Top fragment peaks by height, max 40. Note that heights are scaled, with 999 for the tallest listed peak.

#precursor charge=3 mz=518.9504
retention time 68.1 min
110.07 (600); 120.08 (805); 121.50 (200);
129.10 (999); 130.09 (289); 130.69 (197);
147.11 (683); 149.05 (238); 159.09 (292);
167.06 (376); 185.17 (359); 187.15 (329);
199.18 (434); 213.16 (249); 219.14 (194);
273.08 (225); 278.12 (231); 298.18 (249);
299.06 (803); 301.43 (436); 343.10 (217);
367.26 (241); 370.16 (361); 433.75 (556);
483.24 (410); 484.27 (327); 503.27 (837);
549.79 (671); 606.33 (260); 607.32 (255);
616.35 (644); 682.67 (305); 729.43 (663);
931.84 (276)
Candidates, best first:
1. ETIIMTHILPC[Carbamidomethyl]VK (99%)
Modifications: carbamidomethylation on C11 | Monoisotopic mass: 1553.8310 Da | Error: -1.0 ppm | Intensity explained: 48% | Bond coverage: 8 of 12 | Residues the ladder does not order: E1-I3, P10-V12
Peak assignments: 110.07 H immonium, 129.10 y(1)-H2O, 130.09 y(1)-NH3, 147.11 y(1), 370.16 internal MTH, 433.75 y(7)²⁺, 484.27 y(8)²⁺, 503.27 y(4), 549.79 y(9)²⁺, 606.33 y(10)²⁺, 616.35 y(5), 729.43 y(6)

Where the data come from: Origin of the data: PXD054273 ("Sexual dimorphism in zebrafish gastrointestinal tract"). Species of origin: Danio rerio. GI tract homogenized in 1% SDS with sonication; proteins run ~2 cm into 12% SDS-PAGE, in-gel reduction, alkylation and trypsin digestion; peptides extracted with formic acid/acetonitrile; label-free LC-MS/MS on Q Exactive HF. Sample details: material: gastrointestinal tract. Protease used: trypsin. Instrument: Q Exactive HF (fragmentation by HCD).